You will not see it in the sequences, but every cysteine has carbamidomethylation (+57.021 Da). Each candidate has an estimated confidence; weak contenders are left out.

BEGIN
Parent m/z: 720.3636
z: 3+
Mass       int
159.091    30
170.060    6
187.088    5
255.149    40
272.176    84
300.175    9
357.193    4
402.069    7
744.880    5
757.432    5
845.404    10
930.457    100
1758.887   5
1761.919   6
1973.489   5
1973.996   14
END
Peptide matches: {"WIGLSDEEWDREIEILR": "low"}
Fragment matches: 159.091 imm. W, 272.176 a_2, 300.175 b_2, 357.193 b_3, 845.404 y_13 2+, 930.457 y_15 2+

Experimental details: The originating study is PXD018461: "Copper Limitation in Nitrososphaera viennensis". The sample is from Nitrososphaera viennensis EN76. The digest was prepared with trypsin. What were the spectra measured on? Q Exactive Plus. Fragment m/z values are singly charged equivalents where a charge could be assigned, and as recorded otherwise.